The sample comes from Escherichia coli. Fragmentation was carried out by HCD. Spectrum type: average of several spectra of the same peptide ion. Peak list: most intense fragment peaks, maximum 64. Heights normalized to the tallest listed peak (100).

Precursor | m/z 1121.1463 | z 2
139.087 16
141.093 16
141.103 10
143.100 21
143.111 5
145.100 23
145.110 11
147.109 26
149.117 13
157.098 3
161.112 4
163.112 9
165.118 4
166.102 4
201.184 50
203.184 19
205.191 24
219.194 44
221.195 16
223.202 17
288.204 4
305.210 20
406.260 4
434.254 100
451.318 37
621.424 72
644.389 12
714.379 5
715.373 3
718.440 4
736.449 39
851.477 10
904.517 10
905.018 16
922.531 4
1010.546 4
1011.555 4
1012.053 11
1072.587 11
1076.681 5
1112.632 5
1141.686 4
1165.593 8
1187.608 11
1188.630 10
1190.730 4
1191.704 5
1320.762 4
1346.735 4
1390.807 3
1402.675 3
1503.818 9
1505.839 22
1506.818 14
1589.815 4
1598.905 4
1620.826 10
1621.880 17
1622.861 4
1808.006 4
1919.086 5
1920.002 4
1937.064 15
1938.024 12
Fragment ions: 451.318 -> y(1) | 621.424 -> y(3) | 736.449 -> y(4) | 851.477 -> y(5) | 1165.593 -> y(8) | 1808.006 -> y(11) | 904.517 -> y(11)²⁺ | 434.254 -> b(1) | 644.389 -> b(3) | 1076.681 -> b(4) | 1190.730 -> b(5) | 1390.807 -> b(7) | 1505.839 -> b(8) | 718.440 -> y(4)-H2O | 406.260 -> a(1) | 1112.632 -> precursor-NH3²⁺ | 305.210 -> tag ion | 905.018 -> y(11)²⁺ 13C | 1506.818 -> b(8) 13C
Peptide: [+304.2054]-EPIK[+304.2054]NEAN[+0.9840]N[+0.9840]GLK[+304.2054]
Confidence: secure, 99%
Competing matches: none in contention
PTMs: an iTRAQ 8-plex tag on the N-terminus, an iTRAQ 8-plex tag on K4, deamidation on N8, deamidation on N9 and an iTRAQ 8-plex tag on K12
Formula: C77[13C]21H165N24[15N]3O31
Cleavages seen: 8 of 11
Source protein: Peptidyl-prolyl cis-trans isomerase B (ppiB, P23869)
Protein positions: 66-77
Species: Escherichia coli